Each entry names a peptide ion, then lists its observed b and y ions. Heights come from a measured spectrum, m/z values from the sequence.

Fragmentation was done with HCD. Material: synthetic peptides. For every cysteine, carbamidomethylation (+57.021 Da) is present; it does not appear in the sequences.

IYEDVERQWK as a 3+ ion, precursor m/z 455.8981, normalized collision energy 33
<peaks>
626.801 1.000 y9^2+
147.113 0.700 y1
545.270 0.700 y8^2+
960.490 0.450 y7
423.235 0.267 y6^2+
480.749 0.250 y7^2+
746.394 0.250 y5
617.352 0.200 y4
845.463 0.200 y6
333.192 0.133 y2
1089.532 0.117 y8
277.155 0.033 b2
461.251 0.033 y3
517.251 0.033 b8^2+
373.701 0.017 y5^2+
</peaks>

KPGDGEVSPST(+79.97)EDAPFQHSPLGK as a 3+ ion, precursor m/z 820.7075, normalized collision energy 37
<peaks>
770.368 1.000 b8
1010.542 0.580 y9
414.271 0.470 y4
505.775 0.470 y9^2+
204.134 0.390 y2
501.303 0.350 y5
683.336 0.340 b7
638.362 0.310 y6
147.113 0.290 y1
541.293 0.230 y10^2+
913.489 0.210 y8
1081.579 0.210 y10
584.267 0.200 b6
226.155 0.180 b2
954.453 0.130 b10
317.218 0.100 y3
766.421 0.100 y7
398.203 0.090 b4
1196.606 0.080 y11
</peaks>

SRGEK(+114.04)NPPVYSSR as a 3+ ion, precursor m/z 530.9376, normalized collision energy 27
<peaks>
403.214 1.000 y7^2+
708.367 0.550 y6
786.385 0.490 b6
805.420 0.340 y7
442.223 0.220 b7^2+
512.246 0.210 y4
393.696 0.130 b6^2+
611.315 0.110 y5
672.342 0.080 b5
354.687 0.070 y6^2+
490.749 0.060 b8^2+
540.283 0.050 b9^2+
336.675 0.040 b5^2+
349.183 0.040 y3
430.204 0.040 b4
621.815 0.020 b10^2+
919.463 0.020 y8
460.235 0.010 y8^2+
</peaks>